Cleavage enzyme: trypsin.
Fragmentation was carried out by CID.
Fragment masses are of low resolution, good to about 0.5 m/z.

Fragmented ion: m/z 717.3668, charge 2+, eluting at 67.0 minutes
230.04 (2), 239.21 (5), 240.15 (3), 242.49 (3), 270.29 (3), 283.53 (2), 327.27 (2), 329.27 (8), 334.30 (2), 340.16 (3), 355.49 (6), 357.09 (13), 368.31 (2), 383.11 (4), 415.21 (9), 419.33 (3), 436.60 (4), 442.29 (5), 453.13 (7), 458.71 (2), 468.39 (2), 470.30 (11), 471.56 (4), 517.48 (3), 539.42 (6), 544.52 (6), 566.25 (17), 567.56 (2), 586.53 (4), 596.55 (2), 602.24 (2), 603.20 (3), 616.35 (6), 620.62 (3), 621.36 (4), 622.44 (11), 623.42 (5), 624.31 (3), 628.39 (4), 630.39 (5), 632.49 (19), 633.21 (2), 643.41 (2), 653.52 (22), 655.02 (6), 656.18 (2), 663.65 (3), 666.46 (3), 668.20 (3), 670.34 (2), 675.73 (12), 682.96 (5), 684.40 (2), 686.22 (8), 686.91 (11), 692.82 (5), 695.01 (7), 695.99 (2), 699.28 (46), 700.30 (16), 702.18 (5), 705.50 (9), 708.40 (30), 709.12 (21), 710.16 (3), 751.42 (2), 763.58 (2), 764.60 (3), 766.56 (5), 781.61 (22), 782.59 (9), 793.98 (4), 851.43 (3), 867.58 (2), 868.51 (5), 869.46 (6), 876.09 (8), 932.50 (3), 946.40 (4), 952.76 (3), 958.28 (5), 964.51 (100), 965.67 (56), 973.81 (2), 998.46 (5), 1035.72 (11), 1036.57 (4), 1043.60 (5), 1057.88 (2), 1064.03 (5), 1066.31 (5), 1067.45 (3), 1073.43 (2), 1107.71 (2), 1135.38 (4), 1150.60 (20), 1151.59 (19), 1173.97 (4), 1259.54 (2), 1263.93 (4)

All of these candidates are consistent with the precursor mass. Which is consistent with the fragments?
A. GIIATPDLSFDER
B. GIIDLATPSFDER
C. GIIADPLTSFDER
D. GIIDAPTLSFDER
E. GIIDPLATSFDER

Answer: D

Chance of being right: 0.99
Ions assigned: 419.33 y3, 442.29 a5, 470.30 b5, 566.25 y4, 632.49 y11 2+, 653.52 y5, 708.40 p-H2O 2+, 763.58 b8-H2O, 766.56 y6, 781.61 b8, 782.59 b8 isotope, 867.58 y7, 868.51 b9, 964.51 y8, 965.67 y8 isotope, 1035.72 y9, 1036.57 y9 isotope, 1150.60 y10, 1259.54 b12